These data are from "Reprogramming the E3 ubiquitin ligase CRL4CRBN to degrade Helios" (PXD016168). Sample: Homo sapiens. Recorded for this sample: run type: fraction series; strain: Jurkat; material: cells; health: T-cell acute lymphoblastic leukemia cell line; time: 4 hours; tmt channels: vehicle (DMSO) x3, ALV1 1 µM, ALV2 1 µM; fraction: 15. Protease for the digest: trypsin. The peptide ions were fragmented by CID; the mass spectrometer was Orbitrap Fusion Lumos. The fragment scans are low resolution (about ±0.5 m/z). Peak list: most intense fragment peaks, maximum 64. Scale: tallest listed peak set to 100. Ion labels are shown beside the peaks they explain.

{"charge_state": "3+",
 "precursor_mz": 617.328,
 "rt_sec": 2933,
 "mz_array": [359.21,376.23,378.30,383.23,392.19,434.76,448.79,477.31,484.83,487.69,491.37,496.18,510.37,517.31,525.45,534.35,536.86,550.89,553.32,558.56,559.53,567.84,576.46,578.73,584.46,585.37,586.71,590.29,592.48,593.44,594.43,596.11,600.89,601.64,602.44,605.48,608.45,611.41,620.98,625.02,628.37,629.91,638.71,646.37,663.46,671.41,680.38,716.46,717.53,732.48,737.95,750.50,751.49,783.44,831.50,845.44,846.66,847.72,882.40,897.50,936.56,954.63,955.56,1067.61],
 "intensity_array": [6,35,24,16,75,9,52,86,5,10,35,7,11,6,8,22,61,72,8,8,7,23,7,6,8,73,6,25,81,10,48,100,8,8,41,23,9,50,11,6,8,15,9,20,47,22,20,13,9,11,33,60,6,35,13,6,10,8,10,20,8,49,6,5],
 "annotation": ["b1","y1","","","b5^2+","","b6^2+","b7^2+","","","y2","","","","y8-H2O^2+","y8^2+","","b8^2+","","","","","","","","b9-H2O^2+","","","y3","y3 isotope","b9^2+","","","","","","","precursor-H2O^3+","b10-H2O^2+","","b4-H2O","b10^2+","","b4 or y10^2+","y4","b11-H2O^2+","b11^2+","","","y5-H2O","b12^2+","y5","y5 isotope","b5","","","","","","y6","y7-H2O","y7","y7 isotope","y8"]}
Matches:
* [TMT6plex]-EEASHLGFSATDK[TMT6plex] - 0.99
Mods: a TMT 6/10/11-plex tag on the N-terminus and a TMT 6/10/11-plex tag on K13
Elemental formula: C75[13C]8H130N18[15N]2O27
Theoretical neutral mass: 1848.9623 Da
From protein: Zinc finger and BTB domain-containing protein 43 (ZBTB43, O43298)
Organism: Homo sapiens
Observed mass: 1848.962 Da
Stretches of unproven order: E2-H5